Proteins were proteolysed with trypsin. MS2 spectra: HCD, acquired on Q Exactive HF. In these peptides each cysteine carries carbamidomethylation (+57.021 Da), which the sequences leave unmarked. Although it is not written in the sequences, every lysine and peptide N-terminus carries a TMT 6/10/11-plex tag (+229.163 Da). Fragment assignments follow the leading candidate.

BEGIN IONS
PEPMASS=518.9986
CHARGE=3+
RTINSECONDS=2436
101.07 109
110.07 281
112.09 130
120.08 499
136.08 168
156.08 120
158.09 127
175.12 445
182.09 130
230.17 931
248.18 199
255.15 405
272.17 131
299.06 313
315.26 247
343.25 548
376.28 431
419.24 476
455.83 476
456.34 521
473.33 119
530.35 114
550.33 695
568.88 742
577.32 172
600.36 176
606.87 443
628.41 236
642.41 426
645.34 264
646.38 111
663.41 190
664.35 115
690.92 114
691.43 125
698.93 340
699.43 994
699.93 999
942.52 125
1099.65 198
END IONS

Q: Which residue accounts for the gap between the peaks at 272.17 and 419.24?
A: Subtraction gives 147.07, which matches the residue mass of phenylalanine (F) (147.07).

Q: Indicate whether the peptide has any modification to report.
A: No.

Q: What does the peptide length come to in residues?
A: It contains 9 residues.

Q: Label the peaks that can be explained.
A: 175.12 -> y1 +R | 272.17 -> y2 +P | 419.24 -> y3 +F | 645.34 -> y5 +PE | 1099.65 -> y7 +PK | 550.33 -> y7++ | 606.87 -> y8++ +I | 343.25 -> b1 +I | 456.34 -> b2 +I | 455.83 -> b4++ +PK | 568.88 -> b6++ +PE | 642.41 -> b7++ +F | 158.09 -> y1-NH3 | 255.15 -> y2-NH3 | 315.26 -> a1 | 112.09 -> immonium R-NH3 | 120.08 -> immonium F | 230.17 -> tag ion

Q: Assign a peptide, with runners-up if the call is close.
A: IIPKPEFPR - 0.99

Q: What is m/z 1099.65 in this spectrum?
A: Ion: y7. m/z: 1099.65. Corresponds to the last 7 residues (PKPEFPR), charge 1+.

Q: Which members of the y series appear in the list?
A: y1, y2, y3, y5, y7 and y8.